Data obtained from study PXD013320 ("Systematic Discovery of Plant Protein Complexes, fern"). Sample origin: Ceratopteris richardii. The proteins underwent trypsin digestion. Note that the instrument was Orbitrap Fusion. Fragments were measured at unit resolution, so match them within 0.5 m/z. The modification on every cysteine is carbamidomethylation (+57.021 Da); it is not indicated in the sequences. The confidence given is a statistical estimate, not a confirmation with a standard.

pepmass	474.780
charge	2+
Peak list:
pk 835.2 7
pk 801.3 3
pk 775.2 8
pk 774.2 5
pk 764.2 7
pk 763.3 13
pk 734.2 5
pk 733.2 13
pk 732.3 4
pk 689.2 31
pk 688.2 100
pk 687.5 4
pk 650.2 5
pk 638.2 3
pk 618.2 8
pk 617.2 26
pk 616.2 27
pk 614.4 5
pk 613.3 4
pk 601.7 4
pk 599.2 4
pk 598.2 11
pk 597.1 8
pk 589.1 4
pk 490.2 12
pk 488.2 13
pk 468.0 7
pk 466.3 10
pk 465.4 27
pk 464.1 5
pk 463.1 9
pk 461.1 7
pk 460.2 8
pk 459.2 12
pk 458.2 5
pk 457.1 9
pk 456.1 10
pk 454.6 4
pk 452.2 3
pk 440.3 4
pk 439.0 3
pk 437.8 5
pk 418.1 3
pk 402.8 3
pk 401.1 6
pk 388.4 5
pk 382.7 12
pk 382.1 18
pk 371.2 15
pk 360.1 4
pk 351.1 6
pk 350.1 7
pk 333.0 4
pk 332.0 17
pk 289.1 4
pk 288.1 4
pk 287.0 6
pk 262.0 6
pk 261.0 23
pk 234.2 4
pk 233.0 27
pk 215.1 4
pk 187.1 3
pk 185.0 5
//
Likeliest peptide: LFAESILR, 99%
Modified residues: none | Theoretical neutral mass: 947.5440 Da | Intensity explained: 41% | Bond coverage: 7 of 7 | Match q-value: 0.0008 | From protein: V-type proton ATPase subunit C (KP509_20G066700, A0A8T2SJE8) | Organism: Ceratopteris richardii | Residues whose order the peaks leave open: none
Fragment ions:
233.0 → a2
261.0 → b2
288.1 → y2
332.0 → b3
401.1 → y3
418.1 → y7++
488.2 → y4
617.2 → y5
618.2 → y5 13C
688.2 → y6
689.2 → y6 13C
774.2 → b7